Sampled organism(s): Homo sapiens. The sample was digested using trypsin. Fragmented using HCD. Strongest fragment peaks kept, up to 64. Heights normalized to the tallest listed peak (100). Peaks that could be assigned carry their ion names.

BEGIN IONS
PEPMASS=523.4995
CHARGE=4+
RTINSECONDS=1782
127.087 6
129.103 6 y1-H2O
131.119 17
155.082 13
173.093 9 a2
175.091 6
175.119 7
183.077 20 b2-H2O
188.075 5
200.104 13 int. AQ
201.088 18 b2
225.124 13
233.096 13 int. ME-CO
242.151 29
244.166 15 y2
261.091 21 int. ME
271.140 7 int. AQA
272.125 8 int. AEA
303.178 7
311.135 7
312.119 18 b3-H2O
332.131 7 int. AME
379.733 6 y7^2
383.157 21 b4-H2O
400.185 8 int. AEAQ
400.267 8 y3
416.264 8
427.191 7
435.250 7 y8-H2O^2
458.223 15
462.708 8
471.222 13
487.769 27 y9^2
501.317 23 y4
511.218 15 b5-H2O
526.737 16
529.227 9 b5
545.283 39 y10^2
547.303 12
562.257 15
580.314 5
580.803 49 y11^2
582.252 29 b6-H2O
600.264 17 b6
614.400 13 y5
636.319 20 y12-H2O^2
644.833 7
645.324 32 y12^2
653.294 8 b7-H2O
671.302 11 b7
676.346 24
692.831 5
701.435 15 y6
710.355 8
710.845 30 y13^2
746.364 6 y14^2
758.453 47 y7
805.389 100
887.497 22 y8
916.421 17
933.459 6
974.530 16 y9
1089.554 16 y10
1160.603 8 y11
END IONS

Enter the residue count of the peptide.
It contains 20 residues.

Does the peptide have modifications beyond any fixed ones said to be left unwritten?
Yes, it is modified: deamidation on N11.

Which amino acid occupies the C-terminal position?
K = lysine.

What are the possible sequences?
EAEAQAAMEAN(deam)SEGSLTRPK
Estimated confidence: very high, 99%

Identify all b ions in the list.
b2, b5, b6 and b7.

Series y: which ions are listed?
y2, y3, y4, y5, y6, y7, y8, y9, y10, y11, y12, y13 and y14.